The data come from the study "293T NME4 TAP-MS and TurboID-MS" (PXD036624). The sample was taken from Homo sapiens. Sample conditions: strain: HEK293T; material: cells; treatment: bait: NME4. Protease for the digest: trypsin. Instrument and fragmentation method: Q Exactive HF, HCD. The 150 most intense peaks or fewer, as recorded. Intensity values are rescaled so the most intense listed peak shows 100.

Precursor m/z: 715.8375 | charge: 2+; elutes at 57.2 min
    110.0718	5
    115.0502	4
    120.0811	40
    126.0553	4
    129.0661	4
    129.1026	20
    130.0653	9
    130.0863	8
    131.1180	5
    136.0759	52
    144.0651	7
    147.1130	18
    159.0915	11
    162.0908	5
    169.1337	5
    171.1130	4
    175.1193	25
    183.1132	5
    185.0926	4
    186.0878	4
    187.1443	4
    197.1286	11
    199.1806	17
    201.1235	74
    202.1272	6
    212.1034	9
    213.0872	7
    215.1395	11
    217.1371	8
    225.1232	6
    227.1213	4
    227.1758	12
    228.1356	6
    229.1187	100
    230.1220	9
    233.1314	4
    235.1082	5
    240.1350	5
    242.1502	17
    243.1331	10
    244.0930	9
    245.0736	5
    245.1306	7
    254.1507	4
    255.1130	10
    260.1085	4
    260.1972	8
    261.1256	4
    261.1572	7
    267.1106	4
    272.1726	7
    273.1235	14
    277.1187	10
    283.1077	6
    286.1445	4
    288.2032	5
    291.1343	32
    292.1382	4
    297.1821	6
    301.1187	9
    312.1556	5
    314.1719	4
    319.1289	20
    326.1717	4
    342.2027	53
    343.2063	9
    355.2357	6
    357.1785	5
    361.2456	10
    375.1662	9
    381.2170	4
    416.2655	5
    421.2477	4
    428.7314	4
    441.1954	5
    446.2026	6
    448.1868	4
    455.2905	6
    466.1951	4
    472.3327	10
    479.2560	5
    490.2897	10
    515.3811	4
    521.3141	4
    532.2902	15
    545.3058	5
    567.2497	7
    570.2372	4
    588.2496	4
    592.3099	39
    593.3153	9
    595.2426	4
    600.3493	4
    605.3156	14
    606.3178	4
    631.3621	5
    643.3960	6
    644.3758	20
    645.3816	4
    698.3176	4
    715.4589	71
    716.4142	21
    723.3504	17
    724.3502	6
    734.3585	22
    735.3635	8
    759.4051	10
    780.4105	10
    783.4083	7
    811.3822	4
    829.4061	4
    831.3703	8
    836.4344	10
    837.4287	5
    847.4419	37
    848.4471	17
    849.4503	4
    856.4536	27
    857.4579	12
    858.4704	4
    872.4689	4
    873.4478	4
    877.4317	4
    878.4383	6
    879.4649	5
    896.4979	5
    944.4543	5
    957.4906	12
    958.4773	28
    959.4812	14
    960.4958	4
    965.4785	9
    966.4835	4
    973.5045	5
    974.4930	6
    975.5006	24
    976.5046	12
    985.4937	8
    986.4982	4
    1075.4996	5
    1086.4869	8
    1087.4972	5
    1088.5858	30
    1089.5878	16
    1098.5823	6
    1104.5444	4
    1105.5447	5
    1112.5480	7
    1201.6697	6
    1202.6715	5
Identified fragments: y1 at 147.11, y3 at 381.22, y5 at 592.31, y6 at 723.35, y7 at 836.43, y8 at 965.48, y9 at 1112.55, b2 at 319.13, b3 at 466.20, b4 at 595.24, y1-H2O at 129.10, y1-NH3 at 130.09, y2-NH3 at 201.12, b2-H2O at 301.12, b3-H2O at 448.19, a1 at 144.07, a2 at 291.13, a4 at 567.25, internal PNY at 375.17, internal PNYA at 446.20, immonium F at 120.08, immonium Y at 136.08, y2-NH3 isotope at 202.13, a2 isotope at 292.14, y5 isotope at 593.32, y6 isotope at 724.35, y8 isotope at 966.48
Putative peptide: (+42.01)-EFFEIMPNYAK
Conf.: 0.85
PTMs: acetylation on the N-terminus
Chemical formula: C68H95N13O19S
Calculated mass: 1429.6588 Da
Error: +1.2 ppm
Matched intensity: 26%
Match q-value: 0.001
Protein match: Propionyl-CoA carboxylase beta chain, mitochondrial (PCCB, P05166)
Position in protein: 328-338
Residues whose order the peaks leave open: E1-F2, P7-N8, Y9-A10